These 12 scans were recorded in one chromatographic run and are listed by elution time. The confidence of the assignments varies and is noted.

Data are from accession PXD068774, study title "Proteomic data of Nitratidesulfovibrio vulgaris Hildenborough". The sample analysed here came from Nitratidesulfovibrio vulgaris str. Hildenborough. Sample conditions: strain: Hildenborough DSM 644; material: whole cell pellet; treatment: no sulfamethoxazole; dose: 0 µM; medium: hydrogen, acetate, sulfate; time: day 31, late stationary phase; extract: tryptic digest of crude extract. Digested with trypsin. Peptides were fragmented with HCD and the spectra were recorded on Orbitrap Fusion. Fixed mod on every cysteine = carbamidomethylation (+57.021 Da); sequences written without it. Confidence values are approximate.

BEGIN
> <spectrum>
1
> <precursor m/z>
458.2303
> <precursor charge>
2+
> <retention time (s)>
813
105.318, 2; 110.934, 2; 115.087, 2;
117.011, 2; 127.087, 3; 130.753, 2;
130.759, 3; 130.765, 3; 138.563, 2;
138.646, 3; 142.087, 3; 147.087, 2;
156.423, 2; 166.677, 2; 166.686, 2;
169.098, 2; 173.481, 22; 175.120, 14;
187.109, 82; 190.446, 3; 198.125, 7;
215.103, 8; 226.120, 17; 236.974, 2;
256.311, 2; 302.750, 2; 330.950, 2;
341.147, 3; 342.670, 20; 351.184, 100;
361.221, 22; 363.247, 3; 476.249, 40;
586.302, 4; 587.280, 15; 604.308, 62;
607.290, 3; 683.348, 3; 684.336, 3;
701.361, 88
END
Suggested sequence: DVPQDSVR
Reliability: 99%
Close rivals: nothing close
Intensity explained: 86% | Taxon: Nitratidesulfovibrio vulgaris | Neutral mass: 914.446 Da
Ions assigned: y6²⁺ = 351.184, y6 = 701.361, a2 = 187.109, y5 = 604.308, y4 = 476.249, y3 = 361.221, y6-NH3²⁺ = 342.670, internal-PQ = 226.120, y5-NH3 = 587.280, y1 = 175.120, b2 = 215.103, internal-PQ-CO = 198.125, y5-H2O = 586.302, internal-PQD = 341.147, y6-NH3 = 684.336, y6-H2O = 683.348

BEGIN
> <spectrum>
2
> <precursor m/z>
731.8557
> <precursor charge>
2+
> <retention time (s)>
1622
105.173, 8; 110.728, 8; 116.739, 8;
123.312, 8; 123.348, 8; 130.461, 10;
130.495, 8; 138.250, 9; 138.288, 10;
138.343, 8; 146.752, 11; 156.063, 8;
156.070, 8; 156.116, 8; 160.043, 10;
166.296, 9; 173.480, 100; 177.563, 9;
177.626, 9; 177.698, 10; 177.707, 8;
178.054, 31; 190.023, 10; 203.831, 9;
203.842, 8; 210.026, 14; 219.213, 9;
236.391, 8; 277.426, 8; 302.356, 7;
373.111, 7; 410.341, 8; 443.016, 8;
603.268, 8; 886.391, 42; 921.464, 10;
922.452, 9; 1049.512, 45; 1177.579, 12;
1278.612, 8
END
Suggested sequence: SPTQGATFQQGQGR
Reliability: 90%
Close rivals: nothing close
Intensity explained: 14% | Taxon: Nitratidesulfovibrio vulgaris | Neutral mass: 1461.697 Da
Ions assigned: y10 = 1049.512, y11 = 1177.579, y8 = 921.464, y12 = 1278.612

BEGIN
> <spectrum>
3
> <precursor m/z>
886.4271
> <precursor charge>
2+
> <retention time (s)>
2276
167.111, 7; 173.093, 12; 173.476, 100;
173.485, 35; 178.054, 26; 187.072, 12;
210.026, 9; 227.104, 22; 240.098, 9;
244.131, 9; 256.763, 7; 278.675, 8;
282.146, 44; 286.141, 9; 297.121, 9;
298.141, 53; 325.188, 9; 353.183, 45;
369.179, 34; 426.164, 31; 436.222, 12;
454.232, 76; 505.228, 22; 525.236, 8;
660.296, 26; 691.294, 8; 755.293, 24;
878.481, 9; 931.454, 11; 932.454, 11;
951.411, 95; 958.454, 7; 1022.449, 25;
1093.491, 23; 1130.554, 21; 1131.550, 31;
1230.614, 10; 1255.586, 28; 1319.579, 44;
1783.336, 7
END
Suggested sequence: EQGEVVAQANAAVDADGK
Reliability: 60%
Close rivals: something unlisted [40%]
Neutral mass: 1770.840 Da
Ions assigned: b4-H2O = 426.164, y5 = 505.228, y12 = 1130.554, y10 isotope = 932.454, y10 = 931.454, b3-H2O = 297.121, b2-H2O = 240.098, b5-H2O = 525.236

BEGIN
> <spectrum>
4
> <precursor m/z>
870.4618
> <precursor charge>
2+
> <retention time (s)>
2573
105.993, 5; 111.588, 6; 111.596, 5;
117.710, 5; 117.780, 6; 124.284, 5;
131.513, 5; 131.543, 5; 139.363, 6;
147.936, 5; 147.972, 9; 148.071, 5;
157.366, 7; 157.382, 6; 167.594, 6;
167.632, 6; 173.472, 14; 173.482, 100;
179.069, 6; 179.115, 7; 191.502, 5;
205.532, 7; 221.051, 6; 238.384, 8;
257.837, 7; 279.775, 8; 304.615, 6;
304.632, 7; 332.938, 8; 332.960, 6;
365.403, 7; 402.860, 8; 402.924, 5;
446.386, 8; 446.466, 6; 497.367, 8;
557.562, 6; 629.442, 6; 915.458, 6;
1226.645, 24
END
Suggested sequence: SVVVEPTLAGGPDTAQAK
Reliability: 60%
Close rivals: something unlisted [40%]
Neutral mass: 1738.909 Da
Ions assigned: y13 = 1226.645, y10 = 915.458

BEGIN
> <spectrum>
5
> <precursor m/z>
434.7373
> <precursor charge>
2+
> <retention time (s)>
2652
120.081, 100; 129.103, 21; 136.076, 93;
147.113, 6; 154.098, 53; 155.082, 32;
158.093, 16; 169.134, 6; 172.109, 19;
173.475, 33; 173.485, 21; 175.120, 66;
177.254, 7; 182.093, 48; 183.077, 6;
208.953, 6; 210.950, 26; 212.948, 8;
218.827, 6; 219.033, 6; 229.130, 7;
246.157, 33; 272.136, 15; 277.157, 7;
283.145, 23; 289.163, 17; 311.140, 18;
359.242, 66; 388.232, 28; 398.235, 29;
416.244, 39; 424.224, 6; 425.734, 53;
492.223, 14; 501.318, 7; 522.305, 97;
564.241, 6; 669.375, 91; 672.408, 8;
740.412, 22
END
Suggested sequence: QAFYLAR
Reliability: 99%
Close rivals: nothing close
Intensity explained: 67% | Taxon: Nitratidesulfovibrio vulgaris | Neutral mass: 867.460 Da
Ions assigned: imm F = 120.081, y4 = 522.305, imm Y = 136.076, y5 = 669.375, y3 = 359.242, y1 = 175.120, prec-H2O²⁺ = 425.734, b2-H2O = 182.093, y2 = 246.157, internal-FY-CO = 283.145, y6 = 740.412, a2 = 172.109, internal-FY = 311.140, y1-NH3 = 158.093, b4-H2O = 492.223, y2-NH3 = 229.130, internal-YL = 277.157, internal-FYL = 424.224, b2-NH3 = 183.077

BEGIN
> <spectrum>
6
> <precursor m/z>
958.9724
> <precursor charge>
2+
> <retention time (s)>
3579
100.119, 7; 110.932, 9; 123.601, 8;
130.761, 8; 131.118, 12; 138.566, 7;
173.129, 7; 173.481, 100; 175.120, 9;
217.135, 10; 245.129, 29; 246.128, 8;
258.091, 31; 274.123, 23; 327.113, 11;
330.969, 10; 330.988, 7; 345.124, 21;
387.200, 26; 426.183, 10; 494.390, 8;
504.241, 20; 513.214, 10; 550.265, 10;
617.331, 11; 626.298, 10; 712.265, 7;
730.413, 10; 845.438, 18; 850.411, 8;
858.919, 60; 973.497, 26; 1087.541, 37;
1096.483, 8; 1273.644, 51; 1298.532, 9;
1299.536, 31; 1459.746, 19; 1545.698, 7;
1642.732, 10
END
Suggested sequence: LSPCSVSVNGADLLNNEK
Reliability: 99%
Close rivals: nothing close
Intensity explained: 43% | Taxon: Nitratidesulfovibrio vulgaris | Neutral mass: 1915.930 Da
Ions assigned: y16²⁺ = 858.919, y12 = 1273.644, y10 = 1087.541, y9 = 973.497, internal-SPC = 345.124, y4 = 504.241, y14 = 1459.746, y7 = 845.438, internal-SPC-H2O = 327.113, y5 = 617.331, b6-H2O = 626.298, y6 = 730.413, y16-NH3²⁺ = 850.411, a2 = 173.129
Likely interfering peptide: LCPFVSDEGCTVYPDR, charge 2, m/z 957.92; its peaks: y1 = 175.120, b2 = 274.123, y3 = 387.200, y4 = 550.265, y9 = 1096.483, y11 = 1298.532

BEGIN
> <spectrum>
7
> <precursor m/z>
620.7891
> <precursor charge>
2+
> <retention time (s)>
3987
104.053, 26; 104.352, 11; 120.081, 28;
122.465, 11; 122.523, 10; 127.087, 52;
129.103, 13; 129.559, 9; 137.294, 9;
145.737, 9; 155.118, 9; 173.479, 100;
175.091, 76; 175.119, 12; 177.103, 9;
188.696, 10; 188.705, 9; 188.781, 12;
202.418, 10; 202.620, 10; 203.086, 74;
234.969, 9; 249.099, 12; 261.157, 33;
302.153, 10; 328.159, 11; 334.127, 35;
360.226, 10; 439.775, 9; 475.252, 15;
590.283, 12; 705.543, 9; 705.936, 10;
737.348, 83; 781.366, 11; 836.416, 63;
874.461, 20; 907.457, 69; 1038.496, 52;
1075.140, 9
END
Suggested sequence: AMMAVFDDVNK
Reliability: 99%
Close rivals: nothing close
Intensity explained: 60% | Taxon: Nitratidesulfovibrio vulgaris | Neutral mass: 1239.564 Da
Ions assigned: y6 = 737.348, a2 = 175.091, b2 = 203.086, y8 = 907.457, y7 = 836.416, y9 = 1038.496, b3 = 334.127, y2 = 261.157, imm F = 120.081, imm M = 104.053, y4 = 475.252, y1-H2O = 129.103, y5 = 590.283, y3 = 360.226, internal-MAV = 302.153

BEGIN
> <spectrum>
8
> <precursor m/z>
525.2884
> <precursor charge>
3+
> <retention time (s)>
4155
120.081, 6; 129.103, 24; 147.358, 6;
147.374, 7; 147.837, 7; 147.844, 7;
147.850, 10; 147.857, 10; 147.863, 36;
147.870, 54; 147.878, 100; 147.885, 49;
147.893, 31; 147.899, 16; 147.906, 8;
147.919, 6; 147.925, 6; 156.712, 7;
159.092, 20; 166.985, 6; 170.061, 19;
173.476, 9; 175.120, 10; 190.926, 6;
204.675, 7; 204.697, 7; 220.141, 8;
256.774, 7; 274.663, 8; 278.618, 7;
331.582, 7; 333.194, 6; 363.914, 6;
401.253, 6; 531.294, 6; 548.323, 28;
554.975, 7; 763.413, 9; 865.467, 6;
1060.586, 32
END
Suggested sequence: WAQKPVTGGTPYIR
Reliability: 90%
Close rivals: nothing close
Intensity explained: 18% | Taxon: Nitratidesulfovibrio vulgaris | Neutral mass: 1572.843 Da
Ions assigned: y10 = 1060.586, y4 = 548.323, imm W = 159.092, y1 = 175.120, y7 = 763.413, y4²⁺ = 274.663, y4-NH3 = 531.294

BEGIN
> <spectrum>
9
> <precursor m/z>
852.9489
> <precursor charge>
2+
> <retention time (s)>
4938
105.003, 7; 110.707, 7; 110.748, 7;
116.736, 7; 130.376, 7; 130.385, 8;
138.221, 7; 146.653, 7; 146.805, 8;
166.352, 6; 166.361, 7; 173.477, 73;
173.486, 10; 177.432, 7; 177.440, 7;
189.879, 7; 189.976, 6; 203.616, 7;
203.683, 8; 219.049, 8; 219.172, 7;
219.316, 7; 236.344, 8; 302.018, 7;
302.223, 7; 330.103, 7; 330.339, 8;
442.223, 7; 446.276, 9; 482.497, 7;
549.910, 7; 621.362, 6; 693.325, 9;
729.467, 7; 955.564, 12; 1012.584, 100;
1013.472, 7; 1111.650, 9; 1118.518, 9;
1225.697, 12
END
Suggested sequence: ASSYANVGPEGILGLTR
Reliability: 90%
Close rivals: nothing close
Intensity explained: 34% | Taxon: Nitratidesulfovibrio vulgaris | Neutral mass: 1703.883 Da
Ions assigned: y10 = 1012.584, y9 = 955.564, y12 = 1225.697, y4 = 446.276, y11 = 1111.650, b7 = 693.325, y7 = 729.467

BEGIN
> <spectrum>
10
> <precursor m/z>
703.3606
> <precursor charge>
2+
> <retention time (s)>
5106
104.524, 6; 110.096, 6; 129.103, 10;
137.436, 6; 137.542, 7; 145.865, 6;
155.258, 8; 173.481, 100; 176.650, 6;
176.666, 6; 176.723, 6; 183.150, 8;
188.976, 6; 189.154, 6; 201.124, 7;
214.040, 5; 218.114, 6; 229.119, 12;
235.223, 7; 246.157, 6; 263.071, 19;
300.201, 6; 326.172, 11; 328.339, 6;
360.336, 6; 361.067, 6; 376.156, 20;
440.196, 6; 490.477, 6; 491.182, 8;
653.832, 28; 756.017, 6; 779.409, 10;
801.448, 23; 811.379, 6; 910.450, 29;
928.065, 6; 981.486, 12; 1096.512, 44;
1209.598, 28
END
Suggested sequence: VPLDAMSDFALAR
Reliability: 99%
Close rivals: nothing close
Intensity explained: 32% | Taxon: Nitratidesulfovibrio vulgaris | Neutral mass: 1404.707 Da
Ions assigned: y10 = 1096.512, y8 = 910.450, y11 = 1209.598, y12²⁺ = 653.832, y9 = 981.486, internal-PLD = 326.172, y7 = 779.409, y2 = 246.157

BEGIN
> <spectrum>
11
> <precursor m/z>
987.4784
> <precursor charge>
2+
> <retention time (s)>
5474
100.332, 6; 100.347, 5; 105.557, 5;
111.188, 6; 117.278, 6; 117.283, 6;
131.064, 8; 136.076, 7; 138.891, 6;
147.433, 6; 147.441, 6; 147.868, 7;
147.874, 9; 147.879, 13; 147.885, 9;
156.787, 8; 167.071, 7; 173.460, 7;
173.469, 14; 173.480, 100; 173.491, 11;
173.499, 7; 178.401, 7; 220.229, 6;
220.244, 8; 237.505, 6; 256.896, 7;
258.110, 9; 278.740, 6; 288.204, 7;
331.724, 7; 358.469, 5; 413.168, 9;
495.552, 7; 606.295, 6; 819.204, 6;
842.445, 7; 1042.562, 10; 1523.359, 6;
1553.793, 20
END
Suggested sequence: EQYPDAEVTVYYIDLR
Reliability: 90%
Close rivals: nothing close
Intensity explained: 15% | Taxon: Nitratidesulfovibrio vulgaris | Neutral mass: 1972.942 Da
Ions assigned: y13 = 1553.793, y8 = 1042.562, b2 = 258.110, y2 = 288.204, y6 = 842.445, imm Y = 136.076

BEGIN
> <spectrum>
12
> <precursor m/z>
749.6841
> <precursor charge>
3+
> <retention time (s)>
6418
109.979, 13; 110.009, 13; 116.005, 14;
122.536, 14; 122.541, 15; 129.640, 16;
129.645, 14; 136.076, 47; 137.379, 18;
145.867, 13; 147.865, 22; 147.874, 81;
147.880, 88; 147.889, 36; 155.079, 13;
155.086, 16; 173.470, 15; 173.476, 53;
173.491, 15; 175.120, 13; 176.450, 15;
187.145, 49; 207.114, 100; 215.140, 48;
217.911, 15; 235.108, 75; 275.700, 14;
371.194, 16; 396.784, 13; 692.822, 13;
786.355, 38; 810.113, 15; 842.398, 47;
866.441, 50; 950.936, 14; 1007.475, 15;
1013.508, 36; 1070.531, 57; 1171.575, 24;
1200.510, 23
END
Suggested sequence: AYLTDLDAAIGDADHGINMDR
Reliability: 90%
Close rivals: nothing close
Intensity explained: 28% | Taxon: Nitratidesulfovibrio vulgaris | Neutral mass: 2246.030 Da
Ions assigned: a2 = 207.114, b2 = 235.108, y7 = 842.398, imm Y = 136.076, y11 = 1200.510, internal-LDAA = 371.194, y1 = 175.120, y13²⁺ = 692.822
Likely interfering peptide: LTLTGFGTFAVESR, charge 2, m/z 749.90; its peaks: b2 = 215.140, y8 = 866.441, y9 = 1013.508, y10 = 1070.531, y11 = 1171.575